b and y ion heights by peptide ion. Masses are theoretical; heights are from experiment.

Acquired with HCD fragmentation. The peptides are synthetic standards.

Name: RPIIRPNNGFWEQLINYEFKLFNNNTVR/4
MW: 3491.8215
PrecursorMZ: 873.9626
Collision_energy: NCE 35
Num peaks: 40
175.119 25 y1
274.187 5 y2
318.719 2 b5²⁺
375.235 5 y3
451.251 5 b11³⁺
489.278 10 y4
494.265 7 b12³⁺
509.799 2 b9²⁺
536.951 8 b13³⁺
553.309 17 y9²⁺
574.646 5 b14³⁺
583.333 22 b10²⁺
603.321 12 y5
626.844 19 y10²⁺
636.430 3 b5
676.373 34 b11²⁺
691.365 6 y11²⁺
704.709 11 b17³⁺
717.364 37 y6
740.894 55 b12²⁺
772.896 4 y12²⁺
804.923 90 b13²⁺
829.918 8 y13²⁺
839.445 7 b20³⁺
861.465 79 b14²⁺
864.432 100 y7
877.139 9 b21³⁺
886.460 5 y14²⁺
918.007 37 b15²⁺
975.029 39 b16²⁺
977.516 92 y8
1056.561 9 b17²⁺
1105.611 32 y9
1121.082 40 b18²⁺
1194.616 12 b19²⁺
1252.680 23 y10
1381.722 14 y11
1544.786 8 y12
1658.828 10 y13
1659.862 11 b27²⁺

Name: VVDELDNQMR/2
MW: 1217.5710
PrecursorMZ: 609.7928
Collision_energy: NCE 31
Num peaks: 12
175.119 16 y1
199.144 20 b2
306.159 5 y2
314.171 14 b3
434.218 4 y3
443.214 5 b4
548.261 16 y4
663.288 31 y5
776.372 28 y6
905.415 19 y7
1020.441 100 y8
1119.510 12 y9

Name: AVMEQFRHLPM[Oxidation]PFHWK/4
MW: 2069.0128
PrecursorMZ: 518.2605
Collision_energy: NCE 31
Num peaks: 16
147.113 24 y1
171.113 46 b2
333.192 32 y2
357.690 4 y5²⁺
470.251 18 y3
479.734 68 y7²⁺
536.276 5 y8²⁺
547.282 4 y12³⁺
590.296 21 y13³⁺
633.976 100 y14³⁺
666.999 14 y15³⁺
714.372 67 y5
756.390 11 y11²⁺
820.419 17 y12²⁺
884.941 16 y13²⁺
958.460 37 y7

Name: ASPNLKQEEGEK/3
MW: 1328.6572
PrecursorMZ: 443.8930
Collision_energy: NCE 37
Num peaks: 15
147.113 86 y1
159.076 100 b2
276.155 12 y2
333.177 80 y3
424.211 33 y7²⁺
462.219 57 y4
480.753 24 y8²⁺
537.775 45 y9²⁺
586.301 43 y10²⁺
591.262 58 y5
629.817 8 y11²⁺
719.321 81 y6
847.416 98 y7
960.500 37 y8
1074.543 31 y9

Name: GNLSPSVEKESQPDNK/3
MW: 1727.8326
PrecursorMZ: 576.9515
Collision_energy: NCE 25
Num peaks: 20
147.113 1 y1
172.072 20 b2
261.156 5 y2
285.156 10 b3
372.188 9 b4
473.235 7 y4
537.757 1 y9²⁺
556.273 1 b6
587.291 2 y10²⁺
601.294 1 y5
628.810 1 b12²⁺
630.807 4 y11²⁺
679.333 100 y12²⁺
688.326 2 y6
722.849 64 y13²⁺
779.391 30 y14²⁺
784.384 1 b8
817.369 1 y7
945.464 1 y8
1074.506 1 y9

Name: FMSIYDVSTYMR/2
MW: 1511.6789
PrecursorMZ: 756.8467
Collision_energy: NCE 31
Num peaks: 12
175.119 5 y1
279.116 28 b2
306.159 1 y2
366.148 24 b3
469.223 2 y3
570.270 8 y4
657.302 30 y5
756.371 36 y6
871.398 45 y7
1034.461 100 y8
1147.545 16 y9
1234.577 72 y10

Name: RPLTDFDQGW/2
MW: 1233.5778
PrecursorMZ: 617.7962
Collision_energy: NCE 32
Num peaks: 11
205.097 68 y1
254.161 7 b2
262.119 58 y2
367.245 9 b3
423.211 7 b7²⁺
468.293 7 b4
583.320 34 b5
730.388 25 b6
845.415 100 b7
973.474 50 b8
1030.495 45 b9

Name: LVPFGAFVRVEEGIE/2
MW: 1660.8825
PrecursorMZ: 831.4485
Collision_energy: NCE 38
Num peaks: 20
148.060 46 y1
213.160 18 b2
261.145 20 y2
310.213 2 b3
318.166 2 y3
447.209 2 y4
576.251 1 y5
585.340 2 b6
725.372 2 y13²⁺
732.408 2 b7
831.421 17 y7
930.489 21 y8
987.577 1 b9
1077.557 32 y9
1148.595 15 y10
1205.616 100 y11
1344.731 1 b12
1352.684 54 y12
1401.753 2 b13
1449.737 46 y13

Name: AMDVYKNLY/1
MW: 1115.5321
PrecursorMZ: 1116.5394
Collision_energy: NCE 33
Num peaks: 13
203.085 11 b2
295.165 1 y2
318.112 100 b3
409.208 2 y3
417.180 50 b4
537.303 29 y4
580.244 16 b5
700.366 10 y5
708.339 5 b6
799.435 1 y6
822.381 36 b7
914.462 1 y7
935.466 19 b8

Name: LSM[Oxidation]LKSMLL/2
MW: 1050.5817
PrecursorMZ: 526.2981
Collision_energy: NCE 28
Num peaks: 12
132.102 100 y1
201.123 41 b2
245.186 49 y2
348.159 18 b3
404.209 11 b7²⁺
469.756 14 y8²⁺
591.353 11 y5
704.438 18 y6
807.410 92 b7
851.473 36 y7
920.494 73 b8
938.505 43 y8

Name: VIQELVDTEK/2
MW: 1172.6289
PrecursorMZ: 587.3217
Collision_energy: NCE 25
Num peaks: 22
147.113 5 y1
213.160 98 b2
276.155 4 y2
296.153 1 y5²⁺
341.218 35 b3
352.695 6 y6²⁺
377.203 15 y3
417.216 1 y7²⁺
470.261 20 b4
481.245 83 y8²⁺
492.230 46 y4
537.787 26 y9²⁺
583.345 10 b5
591.298 38 y5
682.413 3 b6
704.383 28 y6
797.440 1 b7
833.425 52 y7
898.488 1 b8
961.484 100 y8
1027.531 1 b9
1074.568 6 y9

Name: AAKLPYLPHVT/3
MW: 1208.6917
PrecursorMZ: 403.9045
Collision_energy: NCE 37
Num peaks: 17
110.071 45 imm(H)
120.066 6 y1
143.081 9 b2
219.134 8 y2
227.126 3 y4²⁺
241.160 5 b5²⁺
271.176 21 b3
356.193 57 y3
384.261 100 b4
413.727 2 y7²⁺
453.246 92 y4
481.313 36 b5
566.330 9 y5
644.377 29 b6
729.393 2 y6
757.461 2 b7
826.446 4 y7

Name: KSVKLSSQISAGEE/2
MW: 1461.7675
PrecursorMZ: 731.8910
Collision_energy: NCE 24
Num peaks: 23
148.060 20 y1
277.103 12 y2
315.203 7 b3
334.124 14 y3
405.162 21 y4
443.298 14 b4
492.194 38 y5
529.814 11 b10²⁺
565.332 25 b11²⁺
593.843 26 b12²⁺
605.278 9 y6
643.414 13 b6
658.364 100 b13²⁺
730.446 5 b7
858.504 15 b8
907.400 8 y9
971.588 52 b9
1020.484 4 y10
1058.620 25 b10
1129.658 19 b11
1148.579 4 y11
1186.679 14 b12
1334.680 10 y13